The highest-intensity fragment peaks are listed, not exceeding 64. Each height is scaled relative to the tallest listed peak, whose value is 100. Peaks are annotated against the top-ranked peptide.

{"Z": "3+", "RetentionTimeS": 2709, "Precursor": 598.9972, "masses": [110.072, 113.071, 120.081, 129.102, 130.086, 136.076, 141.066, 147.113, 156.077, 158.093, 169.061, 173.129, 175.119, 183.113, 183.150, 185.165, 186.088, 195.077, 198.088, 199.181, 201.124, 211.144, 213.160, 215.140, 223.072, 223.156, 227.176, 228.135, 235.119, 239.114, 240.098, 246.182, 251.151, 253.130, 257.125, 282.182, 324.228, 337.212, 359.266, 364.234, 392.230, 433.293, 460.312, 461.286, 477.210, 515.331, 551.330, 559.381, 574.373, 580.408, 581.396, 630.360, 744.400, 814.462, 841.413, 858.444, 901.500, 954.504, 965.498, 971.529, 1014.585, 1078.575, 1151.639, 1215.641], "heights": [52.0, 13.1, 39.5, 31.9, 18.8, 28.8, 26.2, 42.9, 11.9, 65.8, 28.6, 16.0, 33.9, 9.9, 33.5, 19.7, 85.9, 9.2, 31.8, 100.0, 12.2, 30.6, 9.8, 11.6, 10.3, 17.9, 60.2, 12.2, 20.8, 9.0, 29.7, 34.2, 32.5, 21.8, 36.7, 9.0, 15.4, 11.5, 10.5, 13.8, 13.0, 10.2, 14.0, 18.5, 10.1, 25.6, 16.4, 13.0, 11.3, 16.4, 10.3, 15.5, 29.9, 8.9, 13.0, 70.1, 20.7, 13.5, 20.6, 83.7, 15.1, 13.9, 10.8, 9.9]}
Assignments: b2 = 186.088, a2 = 158.093, immonium H = 110.072, y1 = 147.113, b3 = 257.125, y2 = 246.182, y1-H2O = 129.102, b3-NH3 = 240.098, b2-NH3 = 169.061, y9-CH4SO = 901.500, y9 = 965.498, y1-NH3 = 130.086, int PILH = 461.286, int PIL = 324.228, y10-CH4SO = 1014.585, y4 = 460.312, y10 = 1078.575, int ILH = 364.234, y5 = 559.381, int PILHL = 574.373, y11-CH4SO = 1151.639, y3 = 359.266, y11 = 1215.641, b3-H2O = 239.114, int API = 282.182, y8-CH4SO = 814.462
Suggested sequence: NAAPILHLSGM[Oxidation]DVTIVK
Probability: 99%
Calculated monoisotopic mass: 1793.9710 Da
Error: -0.7 ppm
Backbone bonds with an ion: 10 of 16
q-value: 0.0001
Protein's organism: Homo sapiens
Neutral mass: 1793.970 Da

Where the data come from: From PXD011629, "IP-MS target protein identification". The sample: material: SDS-PAGE gel band of immunoprecipitate; treatment: immunoprecipitation with monoclonal antibody; extract: antibody pull-down, in-gel digest. Proteins were subjected to digestion with trypsin. Fragmentation: HCD.